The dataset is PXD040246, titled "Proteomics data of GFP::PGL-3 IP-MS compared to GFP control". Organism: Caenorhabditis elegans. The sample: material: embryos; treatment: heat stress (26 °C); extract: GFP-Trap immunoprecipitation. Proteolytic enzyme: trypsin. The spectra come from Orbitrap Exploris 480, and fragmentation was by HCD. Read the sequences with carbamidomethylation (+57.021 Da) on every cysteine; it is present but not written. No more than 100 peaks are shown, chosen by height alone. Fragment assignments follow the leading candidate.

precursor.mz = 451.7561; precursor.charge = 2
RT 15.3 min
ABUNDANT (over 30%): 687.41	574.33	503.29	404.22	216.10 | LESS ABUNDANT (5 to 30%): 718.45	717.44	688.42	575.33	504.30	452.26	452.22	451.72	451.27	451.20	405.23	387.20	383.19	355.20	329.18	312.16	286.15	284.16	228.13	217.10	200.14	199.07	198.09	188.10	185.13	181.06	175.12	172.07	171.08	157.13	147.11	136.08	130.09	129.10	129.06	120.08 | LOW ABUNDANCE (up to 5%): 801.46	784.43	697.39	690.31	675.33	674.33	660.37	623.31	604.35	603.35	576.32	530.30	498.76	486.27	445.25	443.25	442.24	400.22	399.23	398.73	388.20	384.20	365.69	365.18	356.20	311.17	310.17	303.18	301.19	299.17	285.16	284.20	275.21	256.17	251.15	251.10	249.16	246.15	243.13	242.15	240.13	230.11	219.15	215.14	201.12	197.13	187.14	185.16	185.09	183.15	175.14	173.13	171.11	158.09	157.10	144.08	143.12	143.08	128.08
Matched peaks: 175.12 y1 +R | 303.18 y2 +Q | 404.22 y3 +T | 503.29 y4 +V | 574.33 y5 +A | 687.41 y6 +L | 801.46 y7 +N | 216.10 b2 +TN | 329.18 b3 +L | 400.22 b4 +A | 158.09 y1-NH3 | 286.15 y2-NH3 | 387.20 y3-NH3 | 486.27 y4-NH3 | 784.43 y7-NH3 | 198.09 b2-H2O | 199.07 b2-NH3 | 311.17 b3-H2O | 312.16 b3-NH3 | 383.19 b4-NH3 | 188.10 a2 | 301.19 a3 | 143.12 int AV-CO | 157.13 int LA-CO | 171.11 int AV | 173.13 int VT-CO | 185.13 int LA | 200.14 int NL-CO | 201.12 int VT | 228.13 int NL | 230.11 int TQ | 284.20 int LAV | 299.17 int NLA | 217.10 b2 iso1 | 388.20 y3-NH3 iso1 | 405.23 y3 iso1 | 504.30 y4 iso1 | 575.33 y5 iso1 | 688.42 y6 iso1
Call: TNLAVTQR [confident]
Elemental formula: C37H67N13O13; Calculated monoisotopic mass: 901.4981 Da; Bond coverage: 7 of 7; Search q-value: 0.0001; Source protein: ubiquitinyl hydrolase 1 (usp-50, G5EBW2); Protein positions: 210-217; Taxon: Caenorhabditis elegans; Stretches of unproven order: none